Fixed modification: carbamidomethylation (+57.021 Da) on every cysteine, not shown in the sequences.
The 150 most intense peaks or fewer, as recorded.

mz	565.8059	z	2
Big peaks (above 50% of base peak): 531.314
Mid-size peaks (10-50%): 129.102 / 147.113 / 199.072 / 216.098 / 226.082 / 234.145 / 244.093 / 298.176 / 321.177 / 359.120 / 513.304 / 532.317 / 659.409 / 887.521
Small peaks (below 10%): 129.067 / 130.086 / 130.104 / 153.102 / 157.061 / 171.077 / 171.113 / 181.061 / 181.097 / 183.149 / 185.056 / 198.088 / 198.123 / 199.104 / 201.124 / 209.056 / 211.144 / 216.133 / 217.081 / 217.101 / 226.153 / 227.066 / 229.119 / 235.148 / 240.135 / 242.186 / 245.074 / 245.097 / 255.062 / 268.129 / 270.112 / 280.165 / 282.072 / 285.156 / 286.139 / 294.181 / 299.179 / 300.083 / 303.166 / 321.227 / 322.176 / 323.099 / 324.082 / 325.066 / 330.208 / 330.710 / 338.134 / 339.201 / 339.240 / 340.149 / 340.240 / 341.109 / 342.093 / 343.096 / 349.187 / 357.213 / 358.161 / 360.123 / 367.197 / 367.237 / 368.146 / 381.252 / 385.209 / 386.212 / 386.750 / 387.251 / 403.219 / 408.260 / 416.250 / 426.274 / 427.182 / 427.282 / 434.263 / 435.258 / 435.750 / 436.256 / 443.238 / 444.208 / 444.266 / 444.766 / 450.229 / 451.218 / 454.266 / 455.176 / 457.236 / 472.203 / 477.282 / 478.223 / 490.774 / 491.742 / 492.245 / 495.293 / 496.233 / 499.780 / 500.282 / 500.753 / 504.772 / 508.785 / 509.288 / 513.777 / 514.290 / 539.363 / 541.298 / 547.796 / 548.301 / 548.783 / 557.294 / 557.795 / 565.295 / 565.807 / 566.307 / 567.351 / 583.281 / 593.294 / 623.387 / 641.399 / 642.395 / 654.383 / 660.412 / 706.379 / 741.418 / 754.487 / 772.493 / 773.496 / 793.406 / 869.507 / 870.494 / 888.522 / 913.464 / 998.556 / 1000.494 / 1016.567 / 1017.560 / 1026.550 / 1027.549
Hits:
  NEDIKPLSSK	very high
Calculated monoisotopic mass: 1129.5979 Da | Share of listed intensity explained: 81% | Stretches of unproven order: none
Fragment assignments:
129.102	y1-H2O
130.086	y1-NH3
130.104	y1-H2O 13C
147.113	y1
183.149	int(PL-CO)
201.124	int(LS)
211.144	int(PL)
216.098	a2
216.133	y2-H2O
217.101	a2 13C
226.082	b2-H2O
226.153	int(KP)
227.066	b2-NH3
229.119	int(DI)
234.145	y2
235.148	y2 13C
242.186	int(IK)
244.093	b2
245.097	b2 13C
280.165	int(PLS-H2O)
298.176	int(PLS)
299.179	int(PLS) 13C
303.166	y3-H2O
321.177	y3
330.208	y6²⁺
330.710	y6²⁺ 13C
339.240	int(IKP)
340.149	int(EDI-H2O)
340.240	int(IKP) 13C
341.109	b3-H2O
342.093	b3-NH3
343.096	b3-NH3 13C
357.213	int(DIK)
358.161	int(EDI)
359.120	b3
360.123	b3 13C
385.209	int(PLSS)
386.212	int(PLSS) 13C
386.750	y7²⁺
387.251	y7²⁺ 13C
416.250	y4-H2O
426.274	int(KPLS)
434.263	y4
435.258	y8-H2O²⁺
435.750	y8-NH3²⁺
444.208	a4
444.266	y8²⁺
444.766	y8²⁺ 13C
454.266	int(DIKP)
455.176	b4-NH3
472.203	b4
499.780	y9-H2O²⁺
500.282	y9-H2O²⁺ 13C
508.785	y9²⁺
509.288	y9²⁺ 13C
513.304	y5-H2O
514.290	y5-NH3
531.314	y5
532.317	y5 13C
557.294	parent-NH3²⁺
557.795	parent-NH3²⁺ 13C
565.807	parent²⁺
566.307	parent²⁺ 13C
641.399	y6-H2O
659.409	y6
660.412	y6 13C
754.487	y7-H2O
772.493	y7
773.496	y7 13C
793.406	b7-NH3
869.507	y8-H2O
870.494	y8-NH3
887.521	y8
888.522	y8 13C
998.556	y9-H2O
1016.567	y9

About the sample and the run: Ions fragmented via HCD. The sample consists of synthetic peptides.